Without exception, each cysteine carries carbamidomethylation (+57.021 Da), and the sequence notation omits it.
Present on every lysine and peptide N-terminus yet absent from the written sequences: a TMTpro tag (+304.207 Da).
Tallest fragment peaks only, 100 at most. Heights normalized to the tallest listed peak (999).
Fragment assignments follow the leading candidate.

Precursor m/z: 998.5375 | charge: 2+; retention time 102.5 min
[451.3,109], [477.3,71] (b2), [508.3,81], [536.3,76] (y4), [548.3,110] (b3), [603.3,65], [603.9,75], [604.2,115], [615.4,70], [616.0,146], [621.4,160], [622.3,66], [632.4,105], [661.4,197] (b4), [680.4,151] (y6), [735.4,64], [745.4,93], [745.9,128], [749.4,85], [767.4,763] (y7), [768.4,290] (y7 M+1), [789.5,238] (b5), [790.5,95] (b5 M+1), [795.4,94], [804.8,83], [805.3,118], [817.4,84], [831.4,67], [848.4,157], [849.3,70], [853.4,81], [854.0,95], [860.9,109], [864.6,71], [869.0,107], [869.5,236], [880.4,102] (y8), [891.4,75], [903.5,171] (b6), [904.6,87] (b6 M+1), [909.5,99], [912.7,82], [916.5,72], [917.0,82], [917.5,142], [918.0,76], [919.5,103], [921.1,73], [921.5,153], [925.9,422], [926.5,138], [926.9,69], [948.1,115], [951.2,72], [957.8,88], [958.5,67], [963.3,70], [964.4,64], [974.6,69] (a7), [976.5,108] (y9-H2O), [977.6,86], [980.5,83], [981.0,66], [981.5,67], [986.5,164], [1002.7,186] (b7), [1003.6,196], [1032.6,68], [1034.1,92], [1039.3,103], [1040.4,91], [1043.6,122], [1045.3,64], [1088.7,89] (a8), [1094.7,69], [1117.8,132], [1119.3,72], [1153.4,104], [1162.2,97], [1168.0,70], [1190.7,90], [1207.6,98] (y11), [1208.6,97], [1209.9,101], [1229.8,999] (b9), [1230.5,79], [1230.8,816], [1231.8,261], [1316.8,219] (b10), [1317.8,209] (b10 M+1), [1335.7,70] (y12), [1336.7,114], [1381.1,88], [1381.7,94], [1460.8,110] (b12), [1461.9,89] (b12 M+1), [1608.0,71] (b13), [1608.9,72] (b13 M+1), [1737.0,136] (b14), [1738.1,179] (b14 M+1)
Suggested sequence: TAALQNVNISGSFELQ, 0.99
Mods: only the fixed ones
Precursor error: +0.3 ppm
Explained intensity: 38%
Bond coverage: 12 of 15
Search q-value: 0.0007
Precursor neutral mass: 1995.060 Da
Residues whose order the peaks leave open: T1-A2, G11-S12, L15-Q16

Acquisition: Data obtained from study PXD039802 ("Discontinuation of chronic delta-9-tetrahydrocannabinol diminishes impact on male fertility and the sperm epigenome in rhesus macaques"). Material from Macaca mulatta was analysed. Recorded for this sample: run type: fraction series; material: seminal fluid; mixed conditions: pre-THC, moderate THC, heavy THC and post-discontinuation samples plus pooled reference. Cleavage enzyme: trypsin. The instrument in this experiment was Orbitrap Fusion. Fragment tolerance: 0.5 m/z.